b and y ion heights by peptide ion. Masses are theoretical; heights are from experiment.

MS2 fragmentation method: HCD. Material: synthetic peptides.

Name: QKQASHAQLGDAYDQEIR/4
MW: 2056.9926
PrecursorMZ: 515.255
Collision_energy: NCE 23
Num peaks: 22
175.119 8 y(1)
273.156 4 y(4)++
288.203 13 y(2)
330.669 9 y(5)++
388.863 4 b(11)+++
412.201 8 y(6)++
412.542 2 b(12)+++
417.246 22 y(3)
440.225 3 b(8)++
496.767 3 b(9)++
505.233 4 y(8)++
505.911 2 y(13)+++
525.278 3 b(10)++
545.304 31 y(4)
582.791 28 b(11)++
601.287 4 y(16)+++
618.310 100 b(12)++
660.331 50 y(5)
699.842 19 b(13)++
757.355 9 b(14)++
758.363 2 y(13)++
823.394 6 y(6)

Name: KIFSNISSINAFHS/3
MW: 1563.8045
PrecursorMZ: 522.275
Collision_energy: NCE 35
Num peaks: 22
106.050 22 y(1)
242.186 7 b(2)
243.109 100 y(2)
288.132 1 y(5)++
295.668 2 b(5)++
344.674 5 y(6)++
352.211 2 b(6)++
389.255 12 b(3)
390.177 32 y(3)
395.727 7 b(7)++
461.214 23 y(4)
476.287 7 b(4)
575.257 73 y(5)
590.330 65 b(5)
688.341 20 y(6)
703.414 32 b(6)
730.388 2 b(13)++
775.373 39 y(7)
790.446 5 b(7)
862.405 25 y(8)
877.478 13 b(8)
990.562 2 b(9)

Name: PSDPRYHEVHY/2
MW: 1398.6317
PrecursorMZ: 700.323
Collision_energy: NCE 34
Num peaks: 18
182.081 4 y(1)
185.092 6 b(2)
300.119 21 b(3)
319.140 100 y(2)
418.208 14 y(3)
427.201 9 b(7)++
491.723 33 b(8)++
541.257 12 b(9)++
547.251 4 y(4)
550.767 98 y(8)++
553.273 3 b(5)
609.786 20 b(10)++
716.336 3 b(6)
847.373 3 y(6)
853.395 6 b(7)
982.438 42 b(8)
1081.506 37 b(9)
1100.527 21 y(8)

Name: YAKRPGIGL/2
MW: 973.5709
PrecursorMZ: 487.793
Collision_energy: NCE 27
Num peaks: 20
132.102 14 y(1)
189.123 41 y(2)
235.108 67 b(2)
302.207 5 y(3)
337.193 2 b(6)++
359.229 1 y(4)
363.203 4 b(3)
370.742 99 y(7)++
393.735 66 b(7)++
406.261 100 y(8)++
422.245 37 b(8)++
456.282 59 y(5)
519.304 55 b(4)
612.383 43 y(6)
616.357 1 b(5)
673.378 5 b(6)
740.478 93 y(7)
786.462 24 b(7)
811.515 40 y(8)
843.484 8 b(8)

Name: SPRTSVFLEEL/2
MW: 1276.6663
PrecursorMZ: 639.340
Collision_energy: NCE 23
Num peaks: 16
132.102 14 y(1)
261.145 24 y(2)
341.193 2 b(3)
388.208 5 b(7)++
390.187 16 y(3)
444.751 24 b(8)++
503.271 8 y(4)
509.272 64 b(9)++
529.273 2 b(5)
573.793 71 b(10)++
628.341 29 b(6)
650.340 8 y(5)
775.410 49 b(7)
888.494 76 b(8)
1017.536 100 b(9)
1146.579 20 b(10)